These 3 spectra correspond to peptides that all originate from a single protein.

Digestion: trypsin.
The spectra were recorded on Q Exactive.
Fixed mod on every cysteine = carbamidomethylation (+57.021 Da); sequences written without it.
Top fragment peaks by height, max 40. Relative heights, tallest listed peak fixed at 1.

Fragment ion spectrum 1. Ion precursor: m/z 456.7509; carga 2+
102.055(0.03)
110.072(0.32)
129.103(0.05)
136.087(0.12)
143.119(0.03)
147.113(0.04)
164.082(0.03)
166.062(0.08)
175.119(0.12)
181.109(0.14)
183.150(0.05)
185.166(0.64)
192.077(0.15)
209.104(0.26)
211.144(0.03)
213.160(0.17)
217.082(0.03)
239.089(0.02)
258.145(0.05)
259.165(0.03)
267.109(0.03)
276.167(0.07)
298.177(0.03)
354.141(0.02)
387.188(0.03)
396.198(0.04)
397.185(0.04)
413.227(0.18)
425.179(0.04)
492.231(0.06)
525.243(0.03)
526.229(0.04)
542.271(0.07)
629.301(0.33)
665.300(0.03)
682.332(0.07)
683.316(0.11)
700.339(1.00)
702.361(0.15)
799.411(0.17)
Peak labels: 175.119 (y(1) +R) | 276.167 (y(2) +T) | 413.227 (y(3) +H) | 542.271 (y(4) +E) | 629.301 (y(5) +S) | 700.339 (y(6) +A) | 799.411 (y(7) +V) | 213.160 (b(2) +LV) | 396.198 (y(3)-NH3) | 525.243 (y(4)-NH3) | 682.332 (y(6)-H2O) | 683.316 (y(6)-NH3) | 185.166 (a(2)) | 217.082 (internal SE) | 258.145 (internal VAS) | 267.109 (internal EH) | 354.141 (internal SEH) | 387.188 (internal VASE) | 425.179 (internal ASEH) | 102.055 (imm(E)) | 110.072 (imm(H))
Ranked matches:
  LVASEHTR: 99%

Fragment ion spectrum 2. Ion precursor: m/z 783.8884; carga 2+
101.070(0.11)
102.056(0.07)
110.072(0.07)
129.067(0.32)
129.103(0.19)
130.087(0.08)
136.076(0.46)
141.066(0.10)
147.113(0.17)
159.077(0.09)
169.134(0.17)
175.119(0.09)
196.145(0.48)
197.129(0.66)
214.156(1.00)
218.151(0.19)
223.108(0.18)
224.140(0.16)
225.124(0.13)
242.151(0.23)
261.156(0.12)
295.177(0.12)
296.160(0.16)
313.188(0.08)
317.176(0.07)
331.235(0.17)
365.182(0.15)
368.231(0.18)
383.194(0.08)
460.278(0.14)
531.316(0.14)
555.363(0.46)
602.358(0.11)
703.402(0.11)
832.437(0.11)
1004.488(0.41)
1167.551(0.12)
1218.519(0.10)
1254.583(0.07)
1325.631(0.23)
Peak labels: 147.113 (y(1) +K) | 218.151 (y(2) +A) | 331.235 (y(3) +L) | 460.278 (y(4) +E) | 531.316 (y(5) +A) | 602.358 (y(6) +A) | 703.402 (y(7) +T) | 832.437 (y(8) +E) | 1004.488 (y(10) +GD) | 1167.551 (y(11) +Y) | 1254.583 (y(12) +S) | 1325.631 (y(13) +A) | 242.151 (b(2) +QI) | 313.188 (b(3) +A) | 129.103 (y(1)-H2O) | 130.087 (y(1)-NH3) | 224.140 (b(2)-H2O) | 225.124 (b(2)-NH3) | 295.177 (b(3)-H2O) | 296.160 (b(3)-NH3) | 383.194 (b(4)-NH3) | 1218.519 (b(12)-H2O) | 101.070 (a(1)) | 214.156 (a(2)) | 141.066 (internal AS-H2O) | 159.077 (internal AS) | 102.056 (imm(E)) | 136.076 (imm(Y))
Ranked matches:
  QIASYGDETAAELAK: 99%

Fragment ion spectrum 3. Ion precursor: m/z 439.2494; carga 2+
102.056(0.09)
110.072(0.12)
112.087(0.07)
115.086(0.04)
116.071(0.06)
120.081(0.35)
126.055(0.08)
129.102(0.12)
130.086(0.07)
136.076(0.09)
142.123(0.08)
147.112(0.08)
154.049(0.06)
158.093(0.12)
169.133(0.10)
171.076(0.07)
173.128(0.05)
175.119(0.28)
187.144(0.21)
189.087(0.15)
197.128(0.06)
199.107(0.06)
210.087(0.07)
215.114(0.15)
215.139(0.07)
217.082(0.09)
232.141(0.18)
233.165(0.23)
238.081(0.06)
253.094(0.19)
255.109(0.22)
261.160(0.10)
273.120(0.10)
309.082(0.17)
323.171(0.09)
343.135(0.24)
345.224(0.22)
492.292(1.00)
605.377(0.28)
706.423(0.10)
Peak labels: 175.119 (y(1) +R) | 232.141 (y(2) +G) | 345.224 (y(3) +I) | 492.292 (y(4) +F) | 605.377 (y(5) +I) | 706.423 (y(6) +T) | 273.120 (b(3) +GNT) | 158.093 (y(1)-NH3) | 215.114 (y(2)-NH3) | 255.109 (b(3)-H2O) | 187.144 (internal TI-CO) | 197.128 (internal TI-H2O) | 215.139 (internal TI) | 233.165 (internal IF-CO) | 261.160 (internal IF) | 112.087 (imm(R-NH3)) | 120.081 (imm(F))
Ranked matches:
  GNTIFIGR: 99%

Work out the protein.
Phospholipid-binding domain protein (FUT82_12620, A0A0B7GWB4, Treponema phagedenis).

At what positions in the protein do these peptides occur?
QIASYGDETAAELAK (9-23), GNTIFIGR (85-92), LVASEHTR (109-116).

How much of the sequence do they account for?
Covered: 31 of 273 residues = 11%.